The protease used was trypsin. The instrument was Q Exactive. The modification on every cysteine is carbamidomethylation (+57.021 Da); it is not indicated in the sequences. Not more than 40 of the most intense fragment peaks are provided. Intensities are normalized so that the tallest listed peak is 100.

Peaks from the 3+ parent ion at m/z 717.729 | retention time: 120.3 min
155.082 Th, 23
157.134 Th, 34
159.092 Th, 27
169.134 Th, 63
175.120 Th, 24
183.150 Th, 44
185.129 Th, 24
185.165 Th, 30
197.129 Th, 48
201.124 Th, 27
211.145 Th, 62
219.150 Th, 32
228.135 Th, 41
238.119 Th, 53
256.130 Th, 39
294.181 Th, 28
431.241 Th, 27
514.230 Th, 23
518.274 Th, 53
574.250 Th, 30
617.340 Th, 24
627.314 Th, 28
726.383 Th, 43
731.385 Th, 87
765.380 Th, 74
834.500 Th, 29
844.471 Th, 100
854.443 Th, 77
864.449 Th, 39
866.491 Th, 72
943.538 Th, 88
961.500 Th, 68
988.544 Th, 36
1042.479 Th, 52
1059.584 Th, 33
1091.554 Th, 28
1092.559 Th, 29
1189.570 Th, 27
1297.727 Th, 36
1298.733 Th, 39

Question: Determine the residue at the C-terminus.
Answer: It is lysine (K).

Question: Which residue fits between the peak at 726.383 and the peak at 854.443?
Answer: It works out to 128.060, which fits glutamine (Q) (residue mass 128.059).

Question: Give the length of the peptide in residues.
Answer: It contains 19 residues.

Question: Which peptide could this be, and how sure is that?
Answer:
  LPTEWVQPGTVVINVSHFK, probability 0.99

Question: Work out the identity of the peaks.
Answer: 155.082: int PG, 159.092: imm(W), 183.150: a2+, 201.124: int TV, 211.145: b2+, 228.135: int VQ, 238.119: int PGT-H2O, 256.130: int PGT, 294.181: y2+, 431.241: y3+, 514.230: int PTEW, 518.274: y4+, 617.340: y5+, 627.314: b5+, 726.383: b6+, 731.385: y6+, 844.471: y7+, 854.443: b7+, 943.538: y8+, 1091.554: b10-H2O+, 1092.559: b10-H2O+ 13C, 1297.727: y12+, 1298.733: y12+ 13C

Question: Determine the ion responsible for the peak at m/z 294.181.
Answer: The peak at m/z 294.181 is the ion y2+, which here means the last 2 residues (FK), charge 1+.

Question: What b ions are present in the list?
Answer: b2, b5, b6 and b7.

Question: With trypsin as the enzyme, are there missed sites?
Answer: Missed sites: 0.